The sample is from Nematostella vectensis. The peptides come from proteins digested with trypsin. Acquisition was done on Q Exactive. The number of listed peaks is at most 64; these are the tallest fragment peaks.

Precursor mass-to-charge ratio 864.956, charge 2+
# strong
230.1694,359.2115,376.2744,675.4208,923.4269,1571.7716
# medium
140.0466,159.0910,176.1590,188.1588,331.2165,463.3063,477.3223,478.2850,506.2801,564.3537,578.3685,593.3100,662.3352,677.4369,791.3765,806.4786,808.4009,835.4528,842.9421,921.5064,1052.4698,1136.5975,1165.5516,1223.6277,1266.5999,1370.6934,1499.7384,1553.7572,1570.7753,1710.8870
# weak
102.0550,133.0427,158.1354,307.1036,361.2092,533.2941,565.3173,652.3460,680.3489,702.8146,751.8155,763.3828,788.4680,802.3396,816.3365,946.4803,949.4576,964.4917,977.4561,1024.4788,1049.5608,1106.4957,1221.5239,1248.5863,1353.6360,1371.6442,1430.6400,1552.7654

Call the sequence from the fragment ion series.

The precursor has m/z 864.956 and charge 2+, which gives a neutral mass of 1727.897 Da.

y ladder, read from the C-terminal end, beginning with water plus a proton (19.018):
y1 376.2744: +357.2566 = K(+229.16)
y2 463.3063: +87.0319 = S
y3 564.3537: +101.0474 = T
y4 677.4369: +113.0832 = L/I
y5 806.4786: +129.0417 = E
y6 921.5064: +115.0278 = D
y7 1049.5608: +128.0544 = Q
y8 1136.5975: +87.0367 = S
y9 1223.6277: +87.0302 = S
y10 1370.6934: +147.0657 = F
Final y -> MH+: 358.21 = E with the terminal +229.16

Reading the b ions from the N-terminus, with a proton (1.007) as the start:
b1 359.2115: +358.2042 = E with the terminal +229.16
b2 506.2801: +147.0686 = F
b3 593.3100: +87.0299 = S
b4 680.3489: +87.0389 = S
b5 808.4009: +128.0520 = Q
b6 923.4269: +115.0260 = D
b7 1052.4698: +129.0429 = E
b8 1165.5516: +113.0818 = L/I
b9 1266.5999: +101.0483 = T
b10 1353.6360: +87.0361 = S
Delta (MH+ - H2O - last b): 357.26 = K(+229.16)

The peptide assignment is (tmt)-EFSSQDELTSK(tmt), for which the calculated mass is 1727.898 Da. The steps do not tell L from I, so the letters chosen there are not shown by the ladders.

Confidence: confident
Marked peaks:
* 102.0550 = Imm-E
* 230.1694 = cleaved tag
* 331.2165 = a1
* 359.2115 = b1
* 376.2744 = y1
* 463.3063 = y2
* 478.2850 = a2
* 506.2801 = b2
* 564.3537 = y3
* 565.3173 = a3
* 593.3100 = b3
* 652.3460 = a4
* 662.3352 = b4-H2O
* 677.4369 = y4
* 680.3489 = b4
* 788.4680 = y5-H2O
* 791.3765 = b5-NH3
* 806.4786 = y5
* 808.4009 = b5
* 921.5064 = y6
* 923.4269 = b6
* 1024.4788 = a7
* 1049.5608 = y7
* 1052.4698 = b7
* 1136.5975 = y8
* 1165.5516 = b8
* 1223.6277 = y9
* 1248.5863 = b9-H2O
* 1266.5999 = b9
* 1353.6360 = b10
* 1370.6934 = y10